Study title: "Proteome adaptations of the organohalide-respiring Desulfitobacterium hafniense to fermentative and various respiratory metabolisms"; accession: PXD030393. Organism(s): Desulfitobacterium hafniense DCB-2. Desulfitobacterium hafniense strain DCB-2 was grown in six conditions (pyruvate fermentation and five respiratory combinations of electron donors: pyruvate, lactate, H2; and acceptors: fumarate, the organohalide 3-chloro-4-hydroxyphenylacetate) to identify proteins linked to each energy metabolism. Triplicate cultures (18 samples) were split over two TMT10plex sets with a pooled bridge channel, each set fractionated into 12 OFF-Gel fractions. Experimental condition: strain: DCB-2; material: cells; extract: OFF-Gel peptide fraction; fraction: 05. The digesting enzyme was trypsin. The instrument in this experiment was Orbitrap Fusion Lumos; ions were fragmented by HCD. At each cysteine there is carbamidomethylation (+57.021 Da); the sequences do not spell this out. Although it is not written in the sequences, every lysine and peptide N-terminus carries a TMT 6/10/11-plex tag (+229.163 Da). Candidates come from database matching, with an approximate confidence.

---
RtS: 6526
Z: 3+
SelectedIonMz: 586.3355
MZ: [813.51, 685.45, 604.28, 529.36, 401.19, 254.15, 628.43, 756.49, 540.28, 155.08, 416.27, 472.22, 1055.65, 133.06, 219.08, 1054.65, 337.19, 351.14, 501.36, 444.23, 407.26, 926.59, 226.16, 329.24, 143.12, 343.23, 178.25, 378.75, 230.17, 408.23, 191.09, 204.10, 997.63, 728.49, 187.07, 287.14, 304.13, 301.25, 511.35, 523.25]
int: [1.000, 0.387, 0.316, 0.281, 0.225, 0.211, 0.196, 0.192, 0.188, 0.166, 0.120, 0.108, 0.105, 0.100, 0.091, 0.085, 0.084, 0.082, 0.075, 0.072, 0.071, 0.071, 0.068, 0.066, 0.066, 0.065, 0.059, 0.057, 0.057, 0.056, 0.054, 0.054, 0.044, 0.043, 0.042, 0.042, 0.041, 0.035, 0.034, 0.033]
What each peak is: y1 +N 133.06, y2 +A 204.10, y3 +M(+15.99) 351.14, y6 +PGV 604.28, b1 +V 329.24, b2 +S 416.27, b3 +I 529.36, b4 +V 628.43, b5 +G 685.45, b6 +A 756.49, b7 +G 813.51, b8 +I 926.59, b9 +A 997.63, b10 +G 1054.65, y2-NH3 187.07, y3-CH4SO 287.14, y6-CH4SO 540.28, b3-H2O 511.35, a1 301.25, a3 501.36, a6 728.49, internal PG 155.08, internal M(+15.99)A-CO 191.09, internal M(+15.99)A 219.08, internal GVP 254.15, internal GVM(+15.99) 304.13, internal PGVM(+15.99) 401.19, internal PGVM(+15.99)A 472.22, intact tag 230.17, b10 13C 1055.65
Sequence: VSIVGAGIAGVPGVM(+15.99)AN (confidence 0.75); alternatively VSIVGAGIAGVP(+15.99)GVMAN (confidence 0.20)
These differ only in where the modification sits.
Protein's organism: Desulfitobacterium hafniense | Observed mass: 1755.985 Da